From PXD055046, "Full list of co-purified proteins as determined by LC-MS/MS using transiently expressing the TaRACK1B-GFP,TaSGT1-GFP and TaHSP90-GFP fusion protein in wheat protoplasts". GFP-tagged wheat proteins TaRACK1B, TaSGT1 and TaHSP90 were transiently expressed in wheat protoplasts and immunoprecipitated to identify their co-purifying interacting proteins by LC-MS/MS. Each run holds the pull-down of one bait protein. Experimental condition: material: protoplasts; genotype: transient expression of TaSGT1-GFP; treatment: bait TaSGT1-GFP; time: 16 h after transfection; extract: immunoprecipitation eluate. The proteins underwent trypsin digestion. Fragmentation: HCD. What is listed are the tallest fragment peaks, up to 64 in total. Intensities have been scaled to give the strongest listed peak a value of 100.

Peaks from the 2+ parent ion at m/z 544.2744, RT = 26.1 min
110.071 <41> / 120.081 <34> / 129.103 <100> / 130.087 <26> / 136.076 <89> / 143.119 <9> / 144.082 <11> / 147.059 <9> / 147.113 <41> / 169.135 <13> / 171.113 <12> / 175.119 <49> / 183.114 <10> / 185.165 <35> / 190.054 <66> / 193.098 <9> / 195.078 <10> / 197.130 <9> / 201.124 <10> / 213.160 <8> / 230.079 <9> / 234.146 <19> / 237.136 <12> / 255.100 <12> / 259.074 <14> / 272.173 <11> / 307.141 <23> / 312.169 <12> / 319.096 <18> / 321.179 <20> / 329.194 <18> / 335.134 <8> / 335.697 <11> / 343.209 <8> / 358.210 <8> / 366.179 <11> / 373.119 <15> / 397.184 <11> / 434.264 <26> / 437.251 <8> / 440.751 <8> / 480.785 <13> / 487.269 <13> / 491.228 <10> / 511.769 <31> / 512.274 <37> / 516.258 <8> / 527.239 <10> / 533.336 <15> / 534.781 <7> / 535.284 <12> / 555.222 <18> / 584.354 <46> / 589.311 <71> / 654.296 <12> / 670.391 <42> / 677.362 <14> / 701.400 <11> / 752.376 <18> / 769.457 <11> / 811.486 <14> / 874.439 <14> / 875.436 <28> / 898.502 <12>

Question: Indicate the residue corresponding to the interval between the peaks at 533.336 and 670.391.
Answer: gap=137.055; residue=histidine (H); residue mass=137.059

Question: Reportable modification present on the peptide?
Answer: Yes, this peptide has acetylation on the N-terminus and oxidation on M1.

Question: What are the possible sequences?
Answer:
#1 [Acetyl]-M[Oxidation]EVHVLSSK (99%)

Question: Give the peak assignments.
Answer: y1 +K at 147.113, y2 +S at 234.146, y3 +S at 321.179, y4 +L at 434.264, y5 +V at 533.336, y6 +H at 670.391, y6^2+ at 335.697, y7 +V at 769.457, y8 +E at 898.502, b1 +[Acetyl]-M[Oxidation] at 190.054, b2 +E at 319.096, b4 +VH at 555.222, b5 +V at 654.296, y1-H2O at 129.103, y1-NH3 at 130.087, y8-H2O^2+ at 440.751, b2-CH4SO at 255.100, b4-CH4SO at 491.228, EVH internal at 366.179, HVLS internal at 437.251, imm(H) at 110.071

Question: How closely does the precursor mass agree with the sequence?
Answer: The theoretical m/z is 544.2762, which gives an error of -3.4 ppm.

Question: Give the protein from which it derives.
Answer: Uncharacterized protein (TRAES_3BF045900020CFD_c1, A0A077RPU6), residues 1 to 9; the same sequence is also encoded elsewhere (other genes: 1).

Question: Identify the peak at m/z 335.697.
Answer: Peak m/z 335.697 -> y6^2+: the last 6 residues (HVLSSK), charge 2+.